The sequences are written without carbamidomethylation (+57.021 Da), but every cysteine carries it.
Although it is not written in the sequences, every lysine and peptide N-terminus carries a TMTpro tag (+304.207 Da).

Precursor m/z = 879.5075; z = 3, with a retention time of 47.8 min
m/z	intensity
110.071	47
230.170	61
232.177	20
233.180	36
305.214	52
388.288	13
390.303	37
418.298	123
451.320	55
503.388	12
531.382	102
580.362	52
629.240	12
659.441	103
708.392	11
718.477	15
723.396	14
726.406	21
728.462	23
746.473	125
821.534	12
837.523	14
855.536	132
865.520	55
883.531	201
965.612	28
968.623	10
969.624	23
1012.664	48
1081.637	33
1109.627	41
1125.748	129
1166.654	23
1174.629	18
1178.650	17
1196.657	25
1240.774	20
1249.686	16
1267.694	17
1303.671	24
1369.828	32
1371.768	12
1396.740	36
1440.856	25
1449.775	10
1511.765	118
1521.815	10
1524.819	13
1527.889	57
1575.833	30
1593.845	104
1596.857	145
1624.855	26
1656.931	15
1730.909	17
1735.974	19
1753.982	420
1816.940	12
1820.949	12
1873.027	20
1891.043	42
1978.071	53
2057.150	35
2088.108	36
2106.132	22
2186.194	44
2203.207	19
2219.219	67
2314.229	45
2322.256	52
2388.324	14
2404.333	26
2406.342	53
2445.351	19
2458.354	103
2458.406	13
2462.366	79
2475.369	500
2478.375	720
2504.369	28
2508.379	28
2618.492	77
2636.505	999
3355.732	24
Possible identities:
* LIQSHPESAEDLKEK: 99%
Molecular formula: C98[13C]21H197N23[15N]6O36 | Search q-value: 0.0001 | Observed mass: 2635.501 Da | Stretches of unproven order: none
Fragment ions: 2636.505 -> parent | 1753.982 -> y10 | 883.531 -> b5 | 1596.857 -> a12 | 855.536 -> a5 | 1125.748 -> y4 | 746.473 -> b4 | 418.298 -> b1 | 1511.765 -> b11 | 659.441 -> b3 | 531.382 -> b2 | 2219.219 -> y14 | 1527.889 -> y8 | 451.320 -> y1 | 865.520 -> b5-H2O | 1978.071 -> y12 | 305.214 -> tag ion | 580.362 -> y2 | 1012.664 -> y3 | 110.071 -> Imm-H | 2186.194 -> b14 | 1891.043 -> y11 | 1109.627 -> b7 | 390.303 -> a1 | 2088.108 -> y13-H2O | 1396.740 -> b10 | 2057.150 -> b13 | 1081.637 -> a7 | 1369.828 -> y6 | 1624.855 -> b12 | 1440.856 -> y7 | 1196.657 -> b8 | 728.462 -> b4-H2O | 2106.132 -> y13 | 1240.774 -> y5 | 1873.027 -> y11-H2O | 1735.974 -> y10-H2O | 1267.694 -> b9 | 1178.650 -> b8-H2O | 1249.686 -> b9-H2O | 718.477 -> a4 | 1656.931 -> y9 | 503.388 -> a2 | 629.240 -> internal PESAED

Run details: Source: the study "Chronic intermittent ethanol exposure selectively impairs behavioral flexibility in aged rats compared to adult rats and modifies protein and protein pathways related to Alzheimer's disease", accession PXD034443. Taxonomy: Rattus norvegicus. The sample: material: hippocampus; time: aged (70 weeks old at start); tmt mix: ethanol gavage and water gavage rats; fraction: 3. The protein sample was treated with trypsin for digestion. MS used: Q Exactive HF.